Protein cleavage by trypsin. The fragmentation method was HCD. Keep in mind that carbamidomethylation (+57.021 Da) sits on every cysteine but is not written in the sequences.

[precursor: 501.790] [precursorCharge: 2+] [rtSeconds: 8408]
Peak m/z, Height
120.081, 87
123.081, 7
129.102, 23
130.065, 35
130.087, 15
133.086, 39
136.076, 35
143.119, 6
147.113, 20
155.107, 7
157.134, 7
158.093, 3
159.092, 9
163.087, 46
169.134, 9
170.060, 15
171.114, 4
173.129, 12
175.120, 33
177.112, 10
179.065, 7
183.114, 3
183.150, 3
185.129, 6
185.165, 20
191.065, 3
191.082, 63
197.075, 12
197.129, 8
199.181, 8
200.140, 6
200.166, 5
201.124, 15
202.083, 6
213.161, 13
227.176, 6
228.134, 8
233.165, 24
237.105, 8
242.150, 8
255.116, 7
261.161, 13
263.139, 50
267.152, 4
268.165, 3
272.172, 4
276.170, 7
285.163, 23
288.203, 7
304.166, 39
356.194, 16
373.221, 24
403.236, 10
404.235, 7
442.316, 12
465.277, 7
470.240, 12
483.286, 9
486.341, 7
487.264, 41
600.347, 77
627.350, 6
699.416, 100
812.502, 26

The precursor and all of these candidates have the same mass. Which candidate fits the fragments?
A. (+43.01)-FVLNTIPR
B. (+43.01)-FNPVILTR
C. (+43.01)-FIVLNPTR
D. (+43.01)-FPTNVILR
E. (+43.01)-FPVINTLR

Answer: C
Matched b and y ions by option: 6 for A, 4 for B, 10 for C, 4 for D and 4 for E.

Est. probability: 99%
Peak identities: 120.08 -> F immonium, 158.09 -> y1-NH3, 163.09 -> a1, 175.12 -> y1, 185.17 -> int IV-CO, 191.08 -> b1, 200.14 -> int LN-CO, 213.16 -> int IV, 228.13 -> int LN, 276.17 -> y2, 304.17 -> b2, 356.19 -> y3-NH3, 373.22 -> y3, 403.24 -> b3, 470.24 -> y4-NH3, 487.26 -> y4, 600.35 -> y5, 699.42 -> y6, 812.50 -> y7